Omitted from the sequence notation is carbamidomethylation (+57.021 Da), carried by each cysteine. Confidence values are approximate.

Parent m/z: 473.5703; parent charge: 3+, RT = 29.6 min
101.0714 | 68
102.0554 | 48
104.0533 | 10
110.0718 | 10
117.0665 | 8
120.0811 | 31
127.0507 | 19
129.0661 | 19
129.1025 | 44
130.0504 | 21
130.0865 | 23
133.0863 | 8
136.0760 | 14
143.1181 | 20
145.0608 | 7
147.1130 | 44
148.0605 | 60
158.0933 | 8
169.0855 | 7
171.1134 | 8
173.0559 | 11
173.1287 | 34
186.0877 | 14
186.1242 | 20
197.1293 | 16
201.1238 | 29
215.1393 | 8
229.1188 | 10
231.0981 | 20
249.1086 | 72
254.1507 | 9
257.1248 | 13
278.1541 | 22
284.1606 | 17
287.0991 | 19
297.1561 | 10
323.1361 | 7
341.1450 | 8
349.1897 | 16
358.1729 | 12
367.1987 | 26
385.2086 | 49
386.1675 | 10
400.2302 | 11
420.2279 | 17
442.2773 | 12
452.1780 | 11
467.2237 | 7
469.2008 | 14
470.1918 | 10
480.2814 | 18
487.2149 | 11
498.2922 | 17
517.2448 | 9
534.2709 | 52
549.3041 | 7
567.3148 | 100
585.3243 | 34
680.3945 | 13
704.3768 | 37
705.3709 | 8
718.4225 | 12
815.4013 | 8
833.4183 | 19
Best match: GDNVTVEGINAAMK - confident
Molecular formula: C58H99N17O22S | Monoisotopic mass: 1417.6871 Da | Mass error: +1.4 ppm | Bond coverage: 11 of 13 | From protein: Glyceraldehyde-3-phosphate dehydrogenase (gap, B0MGD3) | Position in protein: 269-282 | Organism: Anaerostipes caccae | Precursor neutral mass: 1417.689 Da | Order not fixed by the main ion series: G1-D2, G8-I9
Explained peaks: y1 at 147.1130; y2 at 278.1541; y3 at 349.1897; y4 at 420.2279; y5 at 534.2709; y7 at 704.3768; y8 at 833.4183; b2 at 173.0559; b3 at 287.0991; b4 at 386.1675; b5 at 487.2149; y1-18 at 129.1025; y1-17 at 130.0865; y5-17 at 517.2448; y8-18 at 815.4013; b5-18 at 469.2008; b5-17 at 470.1918; a2 at 145.0608; a4 at 358.1729; int(NAA) at 257.1248; immonium E at 102.0554; immonium M at 104.0533

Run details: Species in the dataset: Anaerostipes caccae and Pseudoramibacter alactolyticus. Sample conditions: material: cells; time: mid-exponential phase. Digestion enzyme: trypsin. Instrument used: Q Exactive. Fragmentation used: HCD.